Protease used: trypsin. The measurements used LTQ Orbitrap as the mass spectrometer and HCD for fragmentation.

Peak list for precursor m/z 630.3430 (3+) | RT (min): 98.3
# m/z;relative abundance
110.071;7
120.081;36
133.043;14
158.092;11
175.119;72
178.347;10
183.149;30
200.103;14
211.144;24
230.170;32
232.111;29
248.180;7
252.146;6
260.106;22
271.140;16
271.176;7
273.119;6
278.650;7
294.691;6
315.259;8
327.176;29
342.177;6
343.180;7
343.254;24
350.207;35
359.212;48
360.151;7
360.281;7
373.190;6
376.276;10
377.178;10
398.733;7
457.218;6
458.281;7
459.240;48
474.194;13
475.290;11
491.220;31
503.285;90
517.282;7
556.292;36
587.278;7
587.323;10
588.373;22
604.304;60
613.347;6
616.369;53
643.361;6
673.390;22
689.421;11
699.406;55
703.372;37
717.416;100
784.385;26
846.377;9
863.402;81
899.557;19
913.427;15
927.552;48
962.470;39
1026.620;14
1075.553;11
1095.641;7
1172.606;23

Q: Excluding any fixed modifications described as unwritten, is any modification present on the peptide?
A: The answer is yes: a TMT 6/10/11-plex tag on the N-terminus, carbamidomethylation on C2 and carbamidomethylation on C8.

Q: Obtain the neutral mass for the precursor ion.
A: The m/z less the proton mass (1.00728), all multiplied by 3, is 1888.007 Da.

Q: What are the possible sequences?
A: [TMT6plex]-LC[Carbamidomethyl]ITPLVC[Carbamidomethyl]VLNSDR - near certain

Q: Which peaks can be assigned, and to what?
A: 133.043 is Imm-C(cam) | 158.092 is y1-NH3 | 175.119 is y1 | 183.149 is internal PL-CO | 211.144 is internal PL | 230.170 is intact tag | 232.111 is internal VC[Carbamidomethyl]-CO | 260.106 is internal VC[Carbamidomethyl] | 273.119 is y2-NH3 | 315.259 is a1 | 343.180 is y6-H2O^2+ | 343.254 is b1 | 360.151 is y3-NH3 | 373.190 is internal LVC[Carbamidomethyl] | 377.178 is y3 | 474.194 is y4-NH3 | 475.290 is a2 | 491.220 is y4 | 503.285 is b2 | 587.278 is y5-NH3 | 588.373 is a3 | 604.304 is y5 | 616.369 is b3 | 689.421 is a4 | 699.406 is b4-H2O | 703.372 is y6 | 717.416 is b4 | 846.377 is y7-NH3 | 863.402 is y7 | 899.557 is a6 | 927.552 is b6 | 962.470 is y8 | 1026.620 is b7 | 1075.553 is y9 | 1172.606 is y10

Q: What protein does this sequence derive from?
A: Schlafen family member 5 (SLFN5, Q08AF3, Homo sapiens), residues 488 to 501.

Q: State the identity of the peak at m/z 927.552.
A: Assignment for m/z 927.552: b6, i.e. the first 6 residues (LCITPL), charge 1+.

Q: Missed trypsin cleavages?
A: No site was missed.

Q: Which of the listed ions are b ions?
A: b1, b2, b3, b4, b6 and b7.